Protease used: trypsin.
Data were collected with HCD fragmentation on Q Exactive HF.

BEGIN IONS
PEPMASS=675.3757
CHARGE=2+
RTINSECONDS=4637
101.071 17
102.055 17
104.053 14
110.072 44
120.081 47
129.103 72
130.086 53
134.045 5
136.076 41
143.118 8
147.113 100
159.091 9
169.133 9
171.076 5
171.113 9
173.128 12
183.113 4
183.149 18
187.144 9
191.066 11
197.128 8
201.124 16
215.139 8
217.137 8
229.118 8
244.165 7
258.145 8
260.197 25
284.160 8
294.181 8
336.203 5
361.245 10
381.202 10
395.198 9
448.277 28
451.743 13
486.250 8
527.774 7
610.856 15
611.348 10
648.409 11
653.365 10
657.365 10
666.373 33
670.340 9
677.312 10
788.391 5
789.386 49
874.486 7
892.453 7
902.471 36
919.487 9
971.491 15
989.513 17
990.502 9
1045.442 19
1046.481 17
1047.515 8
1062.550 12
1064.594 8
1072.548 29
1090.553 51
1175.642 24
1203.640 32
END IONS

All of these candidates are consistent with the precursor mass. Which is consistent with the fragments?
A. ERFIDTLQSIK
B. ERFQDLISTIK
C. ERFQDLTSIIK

Answer: B
For the b and y ions, the match counts are 6 for A, 13 for B and 8 for C.

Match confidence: very high
Peak annotations: y1 = 147.11 | y1-H2O = 129.10 | y1-NH3 = 130.09 | b9 = 1090.55 | b6 = 789.39 | immonium F = 120.08 | b7 = 902.47 | prec-H2O 2+ = 666.37 | b10 = 1203.64 | b9-H2O = 1072.55 | y4 = 448.28 | y2 = 260.20 | a10 = 1175.64 | immonium Q = 101.07 | b8 = 989.51 | a1 = 102.06 | internal IS = 201.12 | y10 2+ = 610.86 | b8-H2O = 971.49 | b7 2+ = 451.74 | internal IS-CO = 173.13 | y3 = 361.25 | b6 2+ = 395.20 | internal TI-CO = 187.14 | internal TI = 215.14 | b8-H2O 2+ = 486.25 | internal TI-H2O = 197.13 | y9 = 1064.59 | internal DL = 229.12 | internal IS-H2O = 183.11